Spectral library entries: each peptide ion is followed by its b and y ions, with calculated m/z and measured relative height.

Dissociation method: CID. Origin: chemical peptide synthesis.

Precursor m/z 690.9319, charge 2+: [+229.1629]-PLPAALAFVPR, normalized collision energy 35
<peaks>
x 272.17 I 5 id y2
x 327.22 I 2 id b1
x 371.24 I 1 id y3
x 440.31 I 38 id b2
x 518.31 I 3 id y4
x 589.35 I 4 id y5
x 608.40 I 6 id b4
x 679.43 I 13 id b5
x 702.43 I 3 id y6
x 773.47 I 5 id y7
x 792.52 I 8 id b6
x 844.50 I 4 id y8
x 863.56 I 15 id b7
x 941.56 I 100 id y9
x 1010.62 I 14 id b8
x 1054.64 I 7 id y10
x 1109.69 I 17 id b9
x 1206.74 I 2 id b10
</peaks>

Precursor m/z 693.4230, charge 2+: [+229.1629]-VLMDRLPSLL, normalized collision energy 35
<peaks>
x 245.19 I 2 id y2
x 329.24 I 24 id b1
x 422.75 I 17 id b5++
x 429.27 I 8 id y4
x 442.32 I 19 id b2
x 472.77 I 3 id y8++
x 479.29 I 7 id b6++
x 527.82 I 7 id b7++
x 529.31 I 2 id y9++
x 542.35 I 8 id y5
x 571.33 I 34 id b8++
x 573.36 I 17 id b3
x 627.88 I 100 id b9++
x 688.39 I 19 id b4
x 698.46 I 33 id y6
x 813.48 I 20 id y7
x 844.49 I 7 id b5
x 944.52 I 16 id y8
x 957.58 I 5 id b6
x 1057.61 I 31 id y9
x 1141.66 I 1 id b8
</peaks>

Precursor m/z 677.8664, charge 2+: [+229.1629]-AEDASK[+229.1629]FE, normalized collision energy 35
<peaks>
x 301.21 I 8 id b1
x 430.25 I 17 id b2
x 527.77 I 2 id y7++
x 530.81 I 31 id b6++
x 545.28 I 100 id b3
x 604.34 I 36 id b7++
x 616.31 I 10 id b4
x 652.39 I 8 id y3
x 703.35 I 6 id b5
x 739.42 I 10 id y4
x 810.46 I 96 id y5
x 925.48 I 19 id y6
x 1054.53 I 13 id y7
</peaks>

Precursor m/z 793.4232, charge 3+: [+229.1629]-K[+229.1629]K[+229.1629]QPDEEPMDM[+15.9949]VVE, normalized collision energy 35
<peaks>
x 247.13 I 5 id y2
x 536.88 I 8 id b3++
x 642.92 I 35 id b5++
x 707.44 I 10 id b6++
x 771.96 I 60 id b7++
x 836.35 I 8 id y7
x 886.01 I 10 id b9++
x 943.52 I 40 id b10++
x 944.69 I 8 id b2
x 1017.04 I 55 id b11++
x 1066.57 I 100 id b12++
x 1094.44 I 3 id y9
x 1116.10 I 5 id b13++
</peaks>

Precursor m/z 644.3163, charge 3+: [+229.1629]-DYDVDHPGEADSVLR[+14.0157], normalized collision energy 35
<peaks>
x 189.13 I 2 id y1
x 430.73 I 1 id y8++
x 479.25 I 24 id y9++
x 488.32 I 20 id y4
x 508.26 I 2 id b2
x 536.25 I 1 id b7++
x 547.78 I 6 id y10++
x 564.76 I 1 id b8++
x 603.35 I 5 id y5
x 605.30 I 2 id y11++
x 623.29 I 100 id b3
x 629.28 I 11 id b9++
x 654.83 I 3 id y12++
x 664.80 I 2 id b10++
x 674.38 I 5 id y6
x 712.34 I 1 id y13++
x 722.36 I 7 id b4
x 765.83 I 1 id b12++
x 793.88 I 1 id y14++
x 803.43 I 3 id y7
x 815.37 I 1 id b13++
x 837.38 I 22 id b5
x 860.45 I 7 id y8
x 871.91 I 5 id b14++
x 957.50 I 22 id y9
x 974.44 I 12 id b6
</peaks>

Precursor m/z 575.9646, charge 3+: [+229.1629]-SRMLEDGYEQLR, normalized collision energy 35
<peaks>
x 175.12 I 3 id y1
x 237.16 I 3 id b2++
x 288.20 I 1 id y2
x 359.22 I 3 id b4++
x 416.26 I 8 id y3
x 423.74 I 9 id b5++
x 473.30 I 3 id b2
x 481.25 I 100 id b6++
x 505.23 I 2 id y8++
x 509.76 I 6 id b7++
x 545.30 I 10 id y4
x 561.77 I 12 id y9++
x 591.29 I 8 id b8++
x 627.30 I 2 id y10++
x 655.82 I 22 id b9++
x 708.37 I 4 id y5
x 717.43 I 4 id b4
x 719.85 I 30 id b10++
x 765.39 I 43 id y6
x 776.39 I 14 id b11++
x 846.47 I 1 id b5
x 880.42 I 6 id y7
x 961.50 I 1 id b6
x 1009.46 I 1 id y8
x 1122.54 I 1 id y9
</peaks>

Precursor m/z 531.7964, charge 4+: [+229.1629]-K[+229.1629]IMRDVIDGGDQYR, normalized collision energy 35
<peaks>
x 175.12 I 3 id y1
x 294.22 I 2 id b1++
x 329.89 I 2 id b4+++
x 338.18 I 1 id y2
x 350.76 I 1 id b2++
x 368.23 I 15 id b5+++
x 401.25 I 4 id b6+++
x 416.28 I 2 id b3++
x 431.88 I 1 id y11+++
x 438.95 I 5 id b7+++
x 462.21 I 3 id y8++
x 466.24 I 15 id y3
x 475.56 I 2 id y12+++
x 477.29 I 100 id b8+++
x 494.33 I 1 id b4++
x 496.30 I 5 id b9+++
x 511.75 I 5 id y9++
x 513.25 I 5 id y13+++
x 551.84 I 5 id b5++
x 553.65 I 40 id b11+++
x 581.27 I 2 id y4
x 587.43 I 5 id b1
x 596.33 I 10 id b12+++
x 601.38 I 3 id b6++
x 638.29 I 4 id y5
x 647.31 I 1 id y11++
x 650.69 I 4 id b13+++
x 657.92 I 13 id b7++
x 695.31 I 23 id y6
x 712.83 I 1 id y12++
x 715.43 I 3 id b8++
x 743.94 I 1 id b9++
x 769.38 I 2 id y13++
x 810.34 I 6 id y7
x 829.97 I 3 id b11++
x 831.55 I 1 id b3
x 894.00 I 4 id b12++
x 1022.49 I 1 id y9
</peaks>

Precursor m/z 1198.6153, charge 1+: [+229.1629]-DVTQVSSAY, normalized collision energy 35
<peaks>
x 345.20 I 7 id b1
x 444.27 I 15 id b2
x 545.31 I 15 id b3
x 673.37 I 80 id b4
x 772.44 I 100 id b5
x 859.47 I 50 id b6
x 946.50 I 47 id b7
x 1017.54 I 96 id b8
</peaks>

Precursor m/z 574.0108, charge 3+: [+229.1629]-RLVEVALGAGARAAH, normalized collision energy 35
<peaks>
x 193.64 I 1 id b1++
x 227.11 I 4 id y2
x 291.66 I 1 id y6++
x 299.72 I 2 id b3++
x 327.18 I 3 id y7++
x 355.69 I 6 id y8++
x 364.24 I 19 id b4++
x 386.27 I 1 id b1
x 412.23 I 10 id y9++
x 413.77 I 14 id b5++
x 447.75 I 2 id y10++
x 449.29 I 100 id b6++
x 454.25 I 3 id y4
x 497.28 I 4 id y11++
x 499.36 I 8 id b2
x 505.83 I 56 id b7++
x 525.29 I 9 id y5
x 534.34 I 58 id b8++
x 561.80 I 11 id y12++
x 582.31 I 16 id y6
x 598.42 I 9 id b3
x 633.89 I 2 id b11++
x 653.35 I 15 id y7
x 710.37 I 50 id y8
x 727.47 I 5 id b4
x 747.46 I 6 id b13++
x 782.98 I 55 id b14++
x 823.45 I 17 id y9
x 826.53 I 5 id b5
x 894.49 I 5 id y10
x 897.57 I 13 id b6
x 993.56 I 3 id y11
x 1010.66 I 3 id b7
x 1067.68 I 2 id b8
</peaks>

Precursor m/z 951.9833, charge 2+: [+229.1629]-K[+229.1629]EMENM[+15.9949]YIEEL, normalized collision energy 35
<peaks>
x 503.27 I 1 id y4
x 545.80 I 5 id b5++
x 587.43 I 12 id b1
x 619.32 I 12 id b6++
x 700.85 I 36 id b7++
x 716.47 I 5 id b2
x 757.39 I 50 id b8++
x 813.37 I 5 id y6
x 821.91 I 49 id b9++
x 847.51 I 3 id b3
x 886.44 I 100 id b10++
x 927.41 I 2 id y7
x 976.55 I 7 id b4
x 1090.60 I 5 id b5
x 1187.50 I 1 id y9
x 1237.63 I 2 id b6
x 1400.70 I 2 id b7
x 1513.78 I 3 id b8
</peaks>

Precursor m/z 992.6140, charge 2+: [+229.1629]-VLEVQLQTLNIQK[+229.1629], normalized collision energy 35
<peaks>
x 329.24 I 30 id b1
x 376.28 I 70 id y1
x 442.32 I 38 id b2
x 473.30 I 62 id y6++
x 504.33 I 49 id y2
x 571.37 I 100 id b3
x 617.42 I 38 id y3
x 657.90 I 3 id y9++
x 670.43 I 73 id b4
x 707.43 I 14 id y10++
x 731.46 I 97 id y4
x 771.96 I 8 id y11++
x 798.49 I 89 id b5
x 828.50 I 14 id y12++
x 844.55 I 65 id y5
x 911.58 I 89 id b6
x 945.59 I 89 id y6
x 1039.63 I 65 id b7
x 1073.65 I 68 id y7
x 1140.68 I 35 id b8
x 1186.74 I 65 id y8
x 1253.77 I 27 id b9
x 1314.79 I 84 id y9
x 1367.81 I 30 id b10
x 1413.86 I 57 id y10
x 1480.89 I 49 id b11
x 1542.91 I 24 id y11
x 1608.95 I 35 id b12
x 1655.99 I 38 id y12
</peaks>

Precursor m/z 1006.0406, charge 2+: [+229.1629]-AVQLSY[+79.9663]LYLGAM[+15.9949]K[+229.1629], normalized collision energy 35
<peaks>
x 301.21 I 25 id b1
x 376.28 I 37 id y1
x 400.28 I 57 id b2
x 523.31 I 19 id y2
x 528.33 I 82 id b3
x 594.35 I 13 id y3
x 641.42 I 63 id b4
x 642.32 I 12 id y8++
x 651.37 I 81 id y4
x 728.45 I 33 id b5
x 764.45 I 47 id y5
x 806.41 I 1 id y11++
x 855.94 I 4 id y12++
x 927.52 I 78 id y6
x 971.48 I 28 id b6
x 1040.60 I 28 id y7
x 1084.56 I 62 id b7
x 1247.63 I 72 id b8
x 1283.63 I 19 id y8
x 1360.71 I 100 id b9
x 1370.66 I 54 id y9
x 1417.73 I 24 id b10
x 1483.75 I 37 id y10
x 1488.77 I 36 id b11
x 1611.81 I 2 id y11
x 1635.81 I 17 id b12
x 1710.87 I 17 id y12
</peaks>

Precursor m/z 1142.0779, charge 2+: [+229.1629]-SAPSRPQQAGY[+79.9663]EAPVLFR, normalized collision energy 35
<peaks>
x 388.24 I 3 id b2
x 435.27 I 14 id y3
x 485.29 I 3 id b3
x 534.34 I 3 id y4
x 572.32 I 9 id b4
x 576.82 I 4 id b9++
x 605.33 I 2 id b10++
x 631.39 I 41 id y5
x 702.43 I 56 id y6
x 726.85 I 5 id b11++
x 728.43 I 40 id b5
x 729.84 I 8 id y12++
x 778.37 I 15 id y13++
x 791.37 I 3 id b12++
x 825.48 I 6 id b6
x 826.89 I 10 id b13++
x 831.47 I 15 id y7
x 856.42 I 8 id y14++
x 875.41 I 10 id b14++
x 899.94 I 52 id y15++
x 924.95 I 25 id b15++
x 948.46 I 100 id y16++
x 953.54 I 15 id b7
x 981.49 I 6 id b16++
x 983.98 I 42 id y17++
x 1055.02 I 31 id b17++
x 1074.50 I 10 id y8
x 1081.60 I 25 id b8
x 1131.52 I 12 id y9
x 1152.63 I 11 id b9
x 1202.56 I 17 id y10
x 1209.65 I 7 id b10
x 1330.62 I 3 id y11
x 1452.68 I 5 id b11
x 1458.68 I 3 id y12
x 1555.73 I 52 id y13
x 1581.73 I 29 id b12
x 1652.76 I 22 id b13
x 1749.82 I 2 id b14
x 1798.86 I 8 id y15
x 1848.88 I 14 id b15
x 1895.92 I 16 id y16
x 1961.97 I 8 id b16
</peaks>

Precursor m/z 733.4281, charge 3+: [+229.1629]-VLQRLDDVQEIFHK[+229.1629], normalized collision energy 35
<peaks>
x 257.17 I 8 id y2++
x 329.24 I 3 id b1
x 330.71 I 3 id y3++
x 363.74 I 5 id b4++
x 376.28 I 32 id y1
x 387.25 I 8 id y4++
x 442.32 I 10 id b2
x 451.77 I 2 id y5++
x 477.80 I 52 id b6++
x 513.33 I 42 id y2
x 535.31 I 97 id b7++
x 565.33 I 14 id y7++
x 570.38 I 3 id b3
x 584.85 I 12 id b8++
x 622.85 I 11 id y8++
x 648.88 I 16 id b9++
x 660.40 I 44 id y3
x 680.36 I 13 id y9++
x 713.40 I 100 id b10++
x 726.48 I 10 id b4
x 769.94 I 33 id b11++
x 773.49 I 17 id y4
x 814.95 I 4 id y11++
x 843.47 I 38 id b12++
x 878.98 I 3 id y12++
x 902.53 I 8 id y5
x 912.00 I 26 id b13++
x 935.52 I 9 id y13++
x 954.59 I 6 id b6
x 1030.59 I 3 id y6
x 1069.62 I 14 id b7
x 1129.66 I 28 id y7
x 1168.69 I 5 id b8
x 1244.68 I 16 id y8
x 1296.75 I 1 id b9
x 1425.79 I 4 id b10
x 1538.87 I 5 id b11
x 1685.94 I 3 id b12
</peaks>